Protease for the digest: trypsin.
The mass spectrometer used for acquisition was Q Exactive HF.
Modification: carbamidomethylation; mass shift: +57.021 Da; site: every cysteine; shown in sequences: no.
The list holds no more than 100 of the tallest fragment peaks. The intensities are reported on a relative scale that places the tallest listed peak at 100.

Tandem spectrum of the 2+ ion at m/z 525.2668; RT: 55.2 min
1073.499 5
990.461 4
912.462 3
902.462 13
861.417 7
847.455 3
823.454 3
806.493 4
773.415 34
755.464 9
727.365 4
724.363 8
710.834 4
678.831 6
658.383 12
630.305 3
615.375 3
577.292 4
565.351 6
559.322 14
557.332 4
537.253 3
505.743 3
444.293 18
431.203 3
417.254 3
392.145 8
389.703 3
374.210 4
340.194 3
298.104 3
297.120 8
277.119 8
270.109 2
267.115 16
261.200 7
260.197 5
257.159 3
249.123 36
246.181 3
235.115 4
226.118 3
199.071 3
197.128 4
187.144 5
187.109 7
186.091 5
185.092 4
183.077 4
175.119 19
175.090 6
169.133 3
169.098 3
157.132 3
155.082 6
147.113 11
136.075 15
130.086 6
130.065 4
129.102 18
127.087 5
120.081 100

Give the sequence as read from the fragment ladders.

The neutral mass is 1048.519 Da for the 2+ precursor at m/z 525.2668.

From the C-terminus, the y series, with water plus one proton (19.018) as its origin:
y1 175.119: +156.101 = R
y? 444.293: +269.174 = possibly L/I + R
y? 559.322: +115.029 = D
y? 658.383: +99.061 = V
y? 773.415: +115.032 = D
y? 902.462: +129.047 = E
Delta (MH+ - last y): 147.06 = F

In the b series, reading runs from the N-terminus and begins at a proton (1.007):
b2 277.119: +276.112 = possibly E + F
b3 392.145: +115.026 = D

From these steps alone: FEDVD<gap 269.174>R.

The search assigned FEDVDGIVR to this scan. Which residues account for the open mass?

269.174 Da is GIV, whose residues add up to 269.174.
Total: 1048.519 Da calculated, 1048.519 Da from the precursor.

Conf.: high, 99%
Fragment matches: 120.081 [immonium F], 175.119 [y1], 249.123 [a2], 257.159 [y2-NH3], 277.119 [b2], 392.145 [b3], 444.293 [y4], 559.322 [y5], 658.383 [y6], 773.415 [y7], 902.462 [y8]